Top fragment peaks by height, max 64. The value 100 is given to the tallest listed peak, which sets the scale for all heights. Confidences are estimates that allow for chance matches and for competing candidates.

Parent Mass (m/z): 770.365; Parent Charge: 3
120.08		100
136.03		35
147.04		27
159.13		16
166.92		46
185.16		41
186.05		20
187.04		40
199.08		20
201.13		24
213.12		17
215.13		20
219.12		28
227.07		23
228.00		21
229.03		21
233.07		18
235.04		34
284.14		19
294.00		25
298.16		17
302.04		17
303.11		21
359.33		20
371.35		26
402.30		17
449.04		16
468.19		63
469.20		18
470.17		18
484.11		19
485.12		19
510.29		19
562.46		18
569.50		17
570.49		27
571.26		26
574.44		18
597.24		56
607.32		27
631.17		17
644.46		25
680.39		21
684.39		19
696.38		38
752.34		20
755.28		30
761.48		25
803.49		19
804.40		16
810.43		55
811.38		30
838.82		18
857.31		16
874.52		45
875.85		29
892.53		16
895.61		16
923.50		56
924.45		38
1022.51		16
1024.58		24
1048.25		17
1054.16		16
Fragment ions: 120.08 = immonium F | 159.13 = immonium W | 185.16 = y1 | 213.12 = b2-H2O | 371.35 = y2 | 468.19 = y3 | 469.20 = y3 isotope | 597.24 = y4 | 644.46 = b11^2 | 696.38 = y5 | 810.43 = y6 | 811.38 = y6 isotope | 923.50 = y7 | 1022.51 = y8 | 1054.16 = b18-H2O^2
Assignment: DDQGK[+8.0142]DQETDFVLNVEPWR[+10.0083], very strong, 99%
Mods: a heavy SILAC label on K5 and a heavy SILAC label on R19
Chemical formula: C87[13C]12H147N21[15N]6O36
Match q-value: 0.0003
Taxon: Saccharomyces cerevisiae
Precursor neutral mass: 2308.073 Da

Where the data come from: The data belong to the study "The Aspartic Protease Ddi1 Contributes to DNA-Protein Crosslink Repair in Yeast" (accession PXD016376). Sample origin: Saccharomyces cerevisiae. The study asks whether the conserved aspartic protease Ddi1 helps repair DNA-protein crosslinks in budding yeast. Chromatin from yeast lacking WSS1 and DDI1, complemented with either wild-type DDI1 or the protease-dead ddi1-D220A and treated with hydroxyurea, was compared by SILAC proteomics. The sample: material: chromatin fraction. The proteins underwent trypsin digestion. MS/MS on Orbitrap Fusion, fragmentation by HCD. MS2 resolution: low (0.5 m/z tolerance).